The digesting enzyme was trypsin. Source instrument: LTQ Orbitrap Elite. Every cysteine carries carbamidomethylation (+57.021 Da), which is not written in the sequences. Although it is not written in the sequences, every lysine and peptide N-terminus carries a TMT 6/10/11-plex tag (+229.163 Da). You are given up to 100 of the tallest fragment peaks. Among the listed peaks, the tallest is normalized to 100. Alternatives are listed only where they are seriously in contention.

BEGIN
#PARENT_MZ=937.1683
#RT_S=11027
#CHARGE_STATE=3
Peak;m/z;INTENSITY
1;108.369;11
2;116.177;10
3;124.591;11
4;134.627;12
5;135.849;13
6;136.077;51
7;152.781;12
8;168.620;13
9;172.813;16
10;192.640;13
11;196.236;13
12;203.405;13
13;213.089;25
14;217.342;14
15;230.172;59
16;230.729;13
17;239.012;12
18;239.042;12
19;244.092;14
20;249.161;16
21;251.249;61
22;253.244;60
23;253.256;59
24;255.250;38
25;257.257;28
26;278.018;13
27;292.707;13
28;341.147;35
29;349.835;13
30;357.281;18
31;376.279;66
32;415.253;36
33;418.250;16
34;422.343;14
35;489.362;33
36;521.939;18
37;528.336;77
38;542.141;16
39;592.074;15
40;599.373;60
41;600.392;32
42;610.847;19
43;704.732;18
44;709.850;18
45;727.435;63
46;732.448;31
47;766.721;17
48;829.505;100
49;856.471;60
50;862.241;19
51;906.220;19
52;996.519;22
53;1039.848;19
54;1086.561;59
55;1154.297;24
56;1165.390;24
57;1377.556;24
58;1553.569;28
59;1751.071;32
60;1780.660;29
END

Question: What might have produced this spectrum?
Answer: NALAQETEVELYNEFPDQIK
Match confidence: probable
Not ruled out: -

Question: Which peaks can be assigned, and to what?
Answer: y1+ at 376.279 | y2+ at 489.362 | y4+ at 732.448 | y5+ at 829.505 | b2+ at 415.253 | b3+ at 528.336 | b4+ at 599.373 | b5+ at 727.435 | b6+ at 856.471 | b8+ at 1086.561 | y3-NH3+ at 600.392 | int. PDQ at 341.147 | imm Y at 136.077 | whole tag at 230.172

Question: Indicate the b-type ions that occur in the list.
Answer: b2, b3, b4, b5, b6 and b8.

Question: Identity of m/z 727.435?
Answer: Identity of m/z 727.435: b5+ - the first 5 residues (NALAQ), charge 1+.

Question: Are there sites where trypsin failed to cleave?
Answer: No, none.

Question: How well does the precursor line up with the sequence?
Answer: Error in ppm: +8.7 (calculated m/z 937.1602).